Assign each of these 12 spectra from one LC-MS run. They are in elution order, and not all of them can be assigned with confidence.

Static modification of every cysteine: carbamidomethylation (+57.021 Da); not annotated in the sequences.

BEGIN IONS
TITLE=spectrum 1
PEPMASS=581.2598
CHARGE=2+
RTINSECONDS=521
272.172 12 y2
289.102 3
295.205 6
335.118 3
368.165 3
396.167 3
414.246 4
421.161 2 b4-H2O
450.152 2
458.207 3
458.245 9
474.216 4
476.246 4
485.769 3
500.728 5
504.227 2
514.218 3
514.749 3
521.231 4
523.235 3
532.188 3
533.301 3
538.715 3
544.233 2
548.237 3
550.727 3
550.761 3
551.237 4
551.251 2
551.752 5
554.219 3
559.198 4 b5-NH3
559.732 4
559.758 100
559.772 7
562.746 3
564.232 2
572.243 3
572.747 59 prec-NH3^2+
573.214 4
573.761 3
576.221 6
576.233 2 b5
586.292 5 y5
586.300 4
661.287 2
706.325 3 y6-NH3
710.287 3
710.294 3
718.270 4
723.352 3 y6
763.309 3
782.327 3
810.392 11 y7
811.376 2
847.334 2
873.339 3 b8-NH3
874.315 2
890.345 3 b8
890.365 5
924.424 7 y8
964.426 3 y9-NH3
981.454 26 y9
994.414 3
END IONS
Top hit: [Carbamyl]-HGNSHQGEPR (confidence 85%)
PTMs: carbamylation on the N-terminus
Share of listed intensity explained: 35%
Bond coverage: 6 of 9
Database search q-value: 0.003

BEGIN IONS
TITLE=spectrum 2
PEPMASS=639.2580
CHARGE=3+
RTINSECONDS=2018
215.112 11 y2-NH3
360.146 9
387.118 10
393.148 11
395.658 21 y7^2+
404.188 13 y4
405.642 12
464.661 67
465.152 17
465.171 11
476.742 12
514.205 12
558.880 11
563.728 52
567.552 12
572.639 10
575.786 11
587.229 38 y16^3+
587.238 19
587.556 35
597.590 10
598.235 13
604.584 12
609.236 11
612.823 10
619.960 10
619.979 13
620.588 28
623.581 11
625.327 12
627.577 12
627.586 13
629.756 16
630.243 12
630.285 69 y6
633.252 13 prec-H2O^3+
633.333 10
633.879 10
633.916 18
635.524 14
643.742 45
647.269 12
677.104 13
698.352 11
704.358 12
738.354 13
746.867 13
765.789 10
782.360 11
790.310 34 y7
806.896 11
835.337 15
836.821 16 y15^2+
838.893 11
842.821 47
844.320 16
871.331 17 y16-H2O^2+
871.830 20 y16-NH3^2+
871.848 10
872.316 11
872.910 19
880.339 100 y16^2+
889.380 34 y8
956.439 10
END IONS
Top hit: GVSGSCNIDVVCPEGDGR and a calcium ion in place of two protons (+37.947 Da), position not fixed by the fragments (confidence 40%)

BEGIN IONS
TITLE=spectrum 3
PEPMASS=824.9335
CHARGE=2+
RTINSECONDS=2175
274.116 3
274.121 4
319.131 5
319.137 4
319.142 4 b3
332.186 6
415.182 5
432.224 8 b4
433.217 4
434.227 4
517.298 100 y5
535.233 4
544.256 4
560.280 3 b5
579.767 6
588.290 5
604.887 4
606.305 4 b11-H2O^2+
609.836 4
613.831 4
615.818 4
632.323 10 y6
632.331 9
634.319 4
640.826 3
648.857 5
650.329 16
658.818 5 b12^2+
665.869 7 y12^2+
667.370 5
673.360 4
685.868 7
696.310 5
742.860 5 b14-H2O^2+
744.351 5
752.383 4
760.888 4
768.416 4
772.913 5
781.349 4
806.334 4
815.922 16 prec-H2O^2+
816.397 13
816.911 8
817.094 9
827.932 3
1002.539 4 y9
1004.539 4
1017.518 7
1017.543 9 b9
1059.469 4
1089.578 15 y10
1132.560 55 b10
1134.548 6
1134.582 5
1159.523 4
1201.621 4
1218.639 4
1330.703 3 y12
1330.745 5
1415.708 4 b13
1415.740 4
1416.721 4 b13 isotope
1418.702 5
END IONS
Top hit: NGFIQSLK[Methyl]DDPSVSK (confidence 55%) / NGFIQSLKD[Methyl]DPSVSK (confidence 30%)
The fragments leave the site open.

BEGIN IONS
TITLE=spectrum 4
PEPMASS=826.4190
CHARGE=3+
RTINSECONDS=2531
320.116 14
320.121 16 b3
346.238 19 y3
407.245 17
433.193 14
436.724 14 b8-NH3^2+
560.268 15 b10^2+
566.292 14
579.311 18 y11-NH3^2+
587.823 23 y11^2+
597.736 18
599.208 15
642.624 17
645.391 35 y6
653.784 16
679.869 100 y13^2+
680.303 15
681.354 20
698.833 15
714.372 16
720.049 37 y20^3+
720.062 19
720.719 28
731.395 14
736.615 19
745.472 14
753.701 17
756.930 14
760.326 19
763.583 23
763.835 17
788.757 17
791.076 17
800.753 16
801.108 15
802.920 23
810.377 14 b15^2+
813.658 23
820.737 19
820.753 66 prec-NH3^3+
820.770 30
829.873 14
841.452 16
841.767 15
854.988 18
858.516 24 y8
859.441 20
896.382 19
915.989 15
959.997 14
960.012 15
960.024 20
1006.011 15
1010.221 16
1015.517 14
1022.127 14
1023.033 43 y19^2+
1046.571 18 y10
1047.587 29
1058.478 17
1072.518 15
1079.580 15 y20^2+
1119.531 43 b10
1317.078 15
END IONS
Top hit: N[Deamidated]GFIQSLKDDPSQSTNVLGEAKK (confidence 80%)

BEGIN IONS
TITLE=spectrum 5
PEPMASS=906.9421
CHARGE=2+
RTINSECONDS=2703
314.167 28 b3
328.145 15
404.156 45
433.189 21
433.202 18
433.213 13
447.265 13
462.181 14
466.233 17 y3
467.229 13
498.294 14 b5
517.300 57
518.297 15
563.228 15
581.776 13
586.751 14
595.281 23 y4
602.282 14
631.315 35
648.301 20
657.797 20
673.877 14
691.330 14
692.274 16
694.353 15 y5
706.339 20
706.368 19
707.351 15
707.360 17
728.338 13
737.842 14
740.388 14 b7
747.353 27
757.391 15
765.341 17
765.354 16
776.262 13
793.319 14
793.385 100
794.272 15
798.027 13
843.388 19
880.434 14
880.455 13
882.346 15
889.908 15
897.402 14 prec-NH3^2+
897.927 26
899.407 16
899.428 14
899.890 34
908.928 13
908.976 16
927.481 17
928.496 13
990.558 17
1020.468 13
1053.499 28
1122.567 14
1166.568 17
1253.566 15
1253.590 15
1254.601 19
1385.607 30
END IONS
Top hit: ALEIAQNDFDVEYQR at M+2 (confidence 60%)

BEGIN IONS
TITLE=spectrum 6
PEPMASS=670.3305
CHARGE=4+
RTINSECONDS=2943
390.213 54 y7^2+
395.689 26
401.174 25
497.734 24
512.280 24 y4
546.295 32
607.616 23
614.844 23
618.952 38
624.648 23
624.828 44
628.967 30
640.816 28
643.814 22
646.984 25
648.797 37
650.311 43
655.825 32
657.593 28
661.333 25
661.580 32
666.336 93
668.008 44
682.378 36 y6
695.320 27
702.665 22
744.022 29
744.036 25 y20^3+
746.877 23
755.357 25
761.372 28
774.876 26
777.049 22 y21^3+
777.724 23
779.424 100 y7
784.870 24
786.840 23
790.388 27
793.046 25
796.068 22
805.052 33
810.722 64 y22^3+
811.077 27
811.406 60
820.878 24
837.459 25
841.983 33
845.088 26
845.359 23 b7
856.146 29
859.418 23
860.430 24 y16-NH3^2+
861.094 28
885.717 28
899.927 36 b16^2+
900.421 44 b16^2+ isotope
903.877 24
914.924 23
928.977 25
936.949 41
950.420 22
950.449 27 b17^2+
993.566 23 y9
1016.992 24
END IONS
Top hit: TFTVTEKPEVIDASELTPAVTTYK with a calcium ion in place of two protons (+37.947 Da); the site is not settled (confidence 40%)

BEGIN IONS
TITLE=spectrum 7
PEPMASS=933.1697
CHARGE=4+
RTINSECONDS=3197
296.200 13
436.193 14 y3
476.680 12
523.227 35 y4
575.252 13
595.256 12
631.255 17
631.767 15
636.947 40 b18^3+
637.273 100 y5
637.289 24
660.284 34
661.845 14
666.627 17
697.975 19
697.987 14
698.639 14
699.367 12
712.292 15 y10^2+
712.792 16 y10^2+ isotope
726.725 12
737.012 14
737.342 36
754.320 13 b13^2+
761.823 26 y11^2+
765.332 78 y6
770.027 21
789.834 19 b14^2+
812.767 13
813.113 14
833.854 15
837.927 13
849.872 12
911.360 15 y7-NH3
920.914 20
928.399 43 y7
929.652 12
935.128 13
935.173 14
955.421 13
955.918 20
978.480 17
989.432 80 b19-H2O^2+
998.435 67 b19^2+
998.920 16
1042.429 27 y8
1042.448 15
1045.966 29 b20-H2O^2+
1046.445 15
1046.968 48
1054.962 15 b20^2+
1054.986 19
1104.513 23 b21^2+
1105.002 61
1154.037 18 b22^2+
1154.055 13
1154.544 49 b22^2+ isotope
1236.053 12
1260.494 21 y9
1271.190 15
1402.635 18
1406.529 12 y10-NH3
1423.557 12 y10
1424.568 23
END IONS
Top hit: MYFLTAHHCGMGTASTAASIVVYW[Dioxidation]NYQNSTCR (confidence 40%)

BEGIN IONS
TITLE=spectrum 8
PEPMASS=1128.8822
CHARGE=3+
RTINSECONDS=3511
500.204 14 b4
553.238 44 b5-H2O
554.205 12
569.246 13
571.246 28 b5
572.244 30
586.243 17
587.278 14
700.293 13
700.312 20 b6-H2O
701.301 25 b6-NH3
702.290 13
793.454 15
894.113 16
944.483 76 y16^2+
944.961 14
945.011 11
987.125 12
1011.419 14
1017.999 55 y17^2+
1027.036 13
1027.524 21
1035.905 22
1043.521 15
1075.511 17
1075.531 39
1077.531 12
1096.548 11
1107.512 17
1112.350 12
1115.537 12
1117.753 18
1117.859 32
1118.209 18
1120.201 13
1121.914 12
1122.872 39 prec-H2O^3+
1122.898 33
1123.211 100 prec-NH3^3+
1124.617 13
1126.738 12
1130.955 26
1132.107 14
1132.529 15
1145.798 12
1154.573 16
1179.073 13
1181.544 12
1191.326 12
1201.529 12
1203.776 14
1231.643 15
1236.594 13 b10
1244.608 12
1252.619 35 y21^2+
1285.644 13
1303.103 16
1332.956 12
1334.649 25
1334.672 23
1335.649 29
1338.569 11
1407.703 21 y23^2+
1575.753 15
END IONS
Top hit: EQQNAFYEILNM[Oxidation]PNLNEEQRN[Deamidated]GFIQSLK (confidence 35%) / EQQNAFYEILNM[Oxidation]PN[Deamidated]LNEEQRNGFIQSLK (confidence 5%) / EQQNAFYEILNM[Oxidation]PNLN[Deamidated]EEQRNGFIQSLK (confidence 5%) / EQQNAFYEILNM[Oxidation]PNLNEEQRNGFIQ[Deamidated]SLK (confidence 5%)
The fragments leave the site open.

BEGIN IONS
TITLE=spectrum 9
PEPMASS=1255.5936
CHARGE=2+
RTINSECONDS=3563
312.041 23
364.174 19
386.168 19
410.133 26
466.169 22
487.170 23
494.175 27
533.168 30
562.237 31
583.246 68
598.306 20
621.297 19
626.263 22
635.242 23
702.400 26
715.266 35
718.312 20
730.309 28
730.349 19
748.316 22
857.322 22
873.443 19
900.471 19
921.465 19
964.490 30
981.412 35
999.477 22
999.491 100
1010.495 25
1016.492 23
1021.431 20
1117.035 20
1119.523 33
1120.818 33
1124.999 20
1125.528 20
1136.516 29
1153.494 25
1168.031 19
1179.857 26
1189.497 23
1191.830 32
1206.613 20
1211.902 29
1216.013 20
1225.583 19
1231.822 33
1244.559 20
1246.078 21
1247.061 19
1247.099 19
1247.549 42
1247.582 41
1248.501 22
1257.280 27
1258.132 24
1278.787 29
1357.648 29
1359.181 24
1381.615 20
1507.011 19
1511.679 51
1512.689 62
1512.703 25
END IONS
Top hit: no reliable match

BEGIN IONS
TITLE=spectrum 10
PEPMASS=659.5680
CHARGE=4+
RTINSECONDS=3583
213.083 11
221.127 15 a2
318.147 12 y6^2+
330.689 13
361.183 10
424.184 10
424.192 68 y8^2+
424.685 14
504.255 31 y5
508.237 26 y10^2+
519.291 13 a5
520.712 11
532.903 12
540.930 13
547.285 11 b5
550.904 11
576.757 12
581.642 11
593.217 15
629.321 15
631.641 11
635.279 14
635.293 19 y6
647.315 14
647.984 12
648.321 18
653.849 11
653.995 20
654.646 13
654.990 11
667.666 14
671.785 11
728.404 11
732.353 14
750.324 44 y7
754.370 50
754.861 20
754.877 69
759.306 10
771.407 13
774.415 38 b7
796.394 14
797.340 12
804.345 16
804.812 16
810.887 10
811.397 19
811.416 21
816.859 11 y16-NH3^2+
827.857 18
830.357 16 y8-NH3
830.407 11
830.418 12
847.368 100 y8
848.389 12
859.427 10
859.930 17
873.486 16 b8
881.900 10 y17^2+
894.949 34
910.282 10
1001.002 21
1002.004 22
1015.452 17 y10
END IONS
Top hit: FTANIINVIGPETDIPAPDMNTGGR + a sodium ion in place of a proton (+21.982 Da) (site open) (confidence 40%)

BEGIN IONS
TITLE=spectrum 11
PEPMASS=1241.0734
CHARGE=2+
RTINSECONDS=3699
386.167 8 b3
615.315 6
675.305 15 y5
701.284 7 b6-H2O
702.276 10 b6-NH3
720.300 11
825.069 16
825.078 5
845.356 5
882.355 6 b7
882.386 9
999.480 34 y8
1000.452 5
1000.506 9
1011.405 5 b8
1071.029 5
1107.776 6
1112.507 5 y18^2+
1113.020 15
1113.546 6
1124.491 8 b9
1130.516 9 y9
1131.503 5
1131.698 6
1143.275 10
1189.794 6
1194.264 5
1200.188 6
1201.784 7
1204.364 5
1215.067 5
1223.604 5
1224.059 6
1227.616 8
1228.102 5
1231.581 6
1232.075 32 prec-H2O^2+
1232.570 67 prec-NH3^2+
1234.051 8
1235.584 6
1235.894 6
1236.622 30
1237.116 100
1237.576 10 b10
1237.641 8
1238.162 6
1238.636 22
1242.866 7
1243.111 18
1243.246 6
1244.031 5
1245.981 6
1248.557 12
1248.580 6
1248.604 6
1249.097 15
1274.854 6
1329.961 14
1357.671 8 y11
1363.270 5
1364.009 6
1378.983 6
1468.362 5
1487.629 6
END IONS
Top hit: EQQN[Deamidated]AFYEILNMPNLNEEQR (confidence 75%)

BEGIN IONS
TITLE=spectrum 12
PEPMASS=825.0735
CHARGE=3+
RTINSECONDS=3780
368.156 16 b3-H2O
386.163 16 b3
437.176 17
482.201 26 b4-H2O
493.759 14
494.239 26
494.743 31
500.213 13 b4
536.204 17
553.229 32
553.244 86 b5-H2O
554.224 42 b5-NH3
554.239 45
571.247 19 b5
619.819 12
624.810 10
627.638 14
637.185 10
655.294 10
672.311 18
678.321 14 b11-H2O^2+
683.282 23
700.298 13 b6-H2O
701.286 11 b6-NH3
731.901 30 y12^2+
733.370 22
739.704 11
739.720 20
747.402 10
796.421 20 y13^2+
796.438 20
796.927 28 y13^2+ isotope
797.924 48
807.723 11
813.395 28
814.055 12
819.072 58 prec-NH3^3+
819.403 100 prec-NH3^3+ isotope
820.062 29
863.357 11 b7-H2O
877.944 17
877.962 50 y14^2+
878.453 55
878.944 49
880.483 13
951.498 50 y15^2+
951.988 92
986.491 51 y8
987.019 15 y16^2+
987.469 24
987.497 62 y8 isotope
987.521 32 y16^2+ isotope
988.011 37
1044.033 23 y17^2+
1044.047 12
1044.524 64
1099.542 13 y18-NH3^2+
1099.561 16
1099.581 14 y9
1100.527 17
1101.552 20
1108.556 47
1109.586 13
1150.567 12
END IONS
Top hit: EQQNAFYEILHLPNLTEEQR at M+1 (confidence 55%)

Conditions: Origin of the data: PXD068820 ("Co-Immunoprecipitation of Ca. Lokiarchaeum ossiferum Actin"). Organism(s): Candidatus Lokiarchaeum ossiferum. Sample conditions: material: formaldehyde-crosslinked cell lysate; treatment: IgG beads (control); extract: immunoprecipitation, on-bead digest. Digestion was done with trypsin. What were the spectra measured on? timsTOF HT.